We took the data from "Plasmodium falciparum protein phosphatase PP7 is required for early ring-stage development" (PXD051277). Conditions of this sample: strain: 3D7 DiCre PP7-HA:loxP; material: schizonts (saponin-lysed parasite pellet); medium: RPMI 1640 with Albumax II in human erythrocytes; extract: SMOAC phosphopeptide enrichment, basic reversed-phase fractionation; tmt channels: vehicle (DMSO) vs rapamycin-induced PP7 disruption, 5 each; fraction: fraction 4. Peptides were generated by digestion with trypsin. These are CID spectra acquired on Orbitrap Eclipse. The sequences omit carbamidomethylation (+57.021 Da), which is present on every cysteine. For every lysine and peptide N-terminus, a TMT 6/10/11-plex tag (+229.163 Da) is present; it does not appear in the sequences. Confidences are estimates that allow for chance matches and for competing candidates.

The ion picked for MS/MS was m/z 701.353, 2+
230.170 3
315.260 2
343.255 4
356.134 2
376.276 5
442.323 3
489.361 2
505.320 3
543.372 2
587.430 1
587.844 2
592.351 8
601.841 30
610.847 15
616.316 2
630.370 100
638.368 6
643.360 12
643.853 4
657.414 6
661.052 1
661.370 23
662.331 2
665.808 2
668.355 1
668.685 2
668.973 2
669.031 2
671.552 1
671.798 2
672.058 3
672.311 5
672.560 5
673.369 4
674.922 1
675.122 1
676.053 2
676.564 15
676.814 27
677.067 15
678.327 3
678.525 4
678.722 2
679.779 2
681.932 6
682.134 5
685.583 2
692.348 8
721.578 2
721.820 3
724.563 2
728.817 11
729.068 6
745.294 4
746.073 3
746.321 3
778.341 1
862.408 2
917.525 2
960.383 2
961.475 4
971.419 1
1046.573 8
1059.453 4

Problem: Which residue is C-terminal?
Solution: T, threonine.

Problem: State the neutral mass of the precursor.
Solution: First m/z − 1.00728, then × 2: 1400.691 Da.

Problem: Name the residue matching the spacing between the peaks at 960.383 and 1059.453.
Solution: For a gap of 99.070, the match is valine (V), with residue mass 99.068.

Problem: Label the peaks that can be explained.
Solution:
230.17  whole tag
315.26  a1
343.26  b1
356.13  y2
442.32  b2
543.37  b3
601.84  b8²⁺
657.41  b4
692.35  precursor-H2O²⁺
745.29  y5
862.41  y7-H3PO4
917.53  b6
960.38  y7
961.48  y8-H3PO4
1046.57  b7
1059.45  y8

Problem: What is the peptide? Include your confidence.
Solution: IVTNPYERT(+79.97) (confidence 99%)

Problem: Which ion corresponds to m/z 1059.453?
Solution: Peak at m/z 1059.453, assigned y8: the last 8 residues (VTNPYERT), charge 1+.

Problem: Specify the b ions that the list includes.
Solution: b1, b2, b3, b4, b6, b7 and b8.